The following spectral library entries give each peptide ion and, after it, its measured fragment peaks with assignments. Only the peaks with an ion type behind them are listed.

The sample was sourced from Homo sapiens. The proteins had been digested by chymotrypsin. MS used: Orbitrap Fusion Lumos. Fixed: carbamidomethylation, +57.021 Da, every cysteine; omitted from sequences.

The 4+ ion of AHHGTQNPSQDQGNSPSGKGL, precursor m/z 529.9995
816.420 = 146 = y9
799.391 = 58 = y9-NH3
759.394 = 77 = y8
746.330 = 621 = b7
736.814 = 85 = b14^2+
729.307 = 125 = b7-NH3
679.793 = 152 = b13^2+
677.817 = 117 = y14-NH3^2+
677.324 = 82 = y14-H2O^2+
671.280 = 97 = b13-NH3^2+
651.281 = 86 = b12^2+
645.354 = 235 = y7
632.288 = 140 = b6
614.277 = 63 = b6-H2O
587.252 = 187 = b11^2+
579.243 = 77 = b11-NH3^2+ iso1
578.742 = 73 = b11-NH3^2+
558.323 = 1000 = y6
556.237 = 69 = internal-PSQDQ
540.313 = 65 = y6-H2O
520.732 = 95 = b10-H2O^2+
504.230 = 62 = b5
465.710 = 130 = b9^2+
461.270 = 322 = y5
456.703 = 90 = b9-H2O^2+
428.177 = 140 = internal-PSQD
422.192 = 81 = b8^2+
374.238 = 177 = y4
373.669 = 413 = b7^2+
370.207 = 178 = internal-PSGK
365.155 = 162 = b7-NH3^2+
346.161 = 80 = b3
323.181 = 91 = y7^2+
317.218 = 81 = y3
316.648 = 138 = b6^2+
314.176 = 105 = y7-H2O^2+
279.665 = 487 = y6^2+
244.092 = 119 = internal-QD
209.103 = 120 = b2
202.083 = 61 = internal-NS
186.123 = 129 = internal-GK
185.092 = 92 = internal-PS
157.097 = 66 = internal-PS-CO
101.071 = 88 = imm. Q
Estimated probability: 0.99